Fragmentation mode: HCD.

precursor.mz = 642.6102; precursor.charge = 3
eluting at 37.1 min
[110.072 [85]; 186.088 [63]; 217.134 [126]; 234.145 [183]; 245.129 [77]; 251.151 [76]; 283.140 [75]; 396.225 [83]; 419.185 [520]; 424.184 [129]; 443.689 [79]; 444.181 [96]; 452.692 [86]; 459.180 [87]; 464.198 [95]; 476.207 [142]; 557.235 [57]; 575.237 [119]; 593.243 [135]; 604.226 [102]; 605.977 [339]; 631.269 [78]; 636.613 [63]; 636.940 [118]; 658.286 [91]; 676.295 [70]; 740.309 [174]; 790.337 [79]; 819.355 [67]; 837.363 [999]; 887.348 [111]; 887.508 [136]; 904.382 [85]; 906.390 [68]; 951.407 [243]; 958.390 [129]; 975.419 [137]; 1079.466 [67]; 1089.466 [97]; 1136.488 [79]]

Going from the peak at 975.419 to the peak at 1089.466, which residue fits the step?
A difference of 114.047 is observed; it matches asparagine (N), residue mass 114.043.

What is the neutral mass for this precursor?
1924.809 Da, found by subtracting 1.00728 from the m/z and multiplying the difference by 3.

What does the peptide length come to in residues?
It has 19 residues.

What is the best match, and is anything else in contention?
PFGGSETNGGANPFEDDSK
Probability correct: 99%

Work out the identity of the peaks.
  837.363 y7
  419.185 y7^2
  951.407 y8
  234.145 y2
  740.309 y6
  476.207 y8^2
  975.419 b11
  593.243 y5
  958.390 b11-NH3
  217.134 a2
  636.940 precursor-NH3^3
  887.348 b10-NH3
  604.226 int. PFEDD
  1089.466 b12
  464.198 y4
  658.286 b7-H2O
  904.382 b10
  790.337 b8
  1136.488 y11
  245.129 b2
  283.140 int. ANP
  676.295 b7
  819.355 y7-H2O
  1079.466 y10
  186.088 int. AN
  636.613 precursor-H2O^3
  557.235 b6-H2O